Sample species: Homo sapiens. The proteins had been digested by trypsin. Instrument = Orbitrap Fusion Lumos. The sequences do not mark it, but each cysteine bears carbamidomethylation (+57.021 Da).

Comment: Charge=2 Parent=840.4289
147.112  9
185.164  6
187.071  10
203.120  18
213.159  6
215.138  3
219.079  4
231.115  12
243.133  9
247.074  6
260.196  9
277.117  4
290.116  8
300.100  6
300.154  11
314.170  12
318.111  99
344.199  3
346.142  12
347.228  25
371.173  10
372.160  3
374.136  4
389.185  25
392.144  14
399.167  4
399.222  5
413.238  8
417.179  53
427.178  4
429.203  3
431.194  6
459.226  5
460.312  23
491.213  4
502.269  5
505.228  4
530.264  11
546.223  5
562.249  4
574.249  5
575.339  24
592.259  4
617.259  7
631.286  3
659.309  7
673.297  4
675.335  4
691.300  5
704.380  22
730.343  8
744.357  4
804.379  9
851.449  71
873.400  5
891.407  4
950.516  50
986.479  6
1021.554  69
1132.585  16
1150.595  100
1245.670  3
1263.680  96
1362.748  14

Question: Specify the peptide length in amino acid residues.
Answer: Residue count: 15.

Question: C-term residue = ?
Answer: K, that is, lysine.

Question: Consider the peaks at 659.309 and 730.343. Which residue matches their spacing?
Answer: Measured gap 71.034 versus residue mass 71.037: a match to alanine (A).

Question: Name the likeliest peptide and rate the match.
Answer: ADMVIEAVFEDLSLK
Confidence: 0.99

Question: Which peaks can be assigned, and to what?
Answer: 147.112: y1 | 260.196: y2 | 347.228: y3 | 460.312: y4 | 575.339: y5 | 704.380: y6 | 851.449: y7 | 950.516: y8 | 1021.554: y9 | 1150.595: y10 | 1263.680: y11 | 1362.748: y12 | 187.071: b2 | 318.111: b3 | 417.179: b4 | 530.264: b5 | 659.309: b6 | 730.343: b7 | 1132.585: y10-18 | 1245.670: y11-18 | 300.100: b3-18 | 399.167: b4-18 | 290.116: a3 | 389.185: a4 | 502.269: a5 | 185.164: internal VI-28 | 203.120: internal MV-28 | 213.159: internal VI | 215.138: internal IE-28 | 219.079: internal DM-28 | 231.115: internal MV | 243.133: internal IE | 247.074: internal DM | 277.117: internal FE | 300.154: internal EAV | 314.170: internal IEA | 344.199: internal MVI | 346.142: internal DMV | 374.136: internal FED-18 | 392.144: internal FED | 413.238: internal VIEA | 459.226: internal DMVI | 491.213: internal VFED | 505.228: internal FEDL

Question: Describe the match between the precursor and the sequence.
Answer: Expected m/z 840.4317; deviation -3.3 ppm.

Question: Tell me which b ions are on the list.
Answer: b2, b3, b4, b5, b6 and b7.

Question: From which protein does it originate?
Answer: Trifunctional enzyme subunit alpha, mitochondrial (HADHA, P40939), residues 441 to 455.

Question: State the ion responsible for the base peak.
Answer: The peak at m/z 1150.595 is the ion y10, which here means the last 10 residues (EAVFEDLSLK), charge 1+.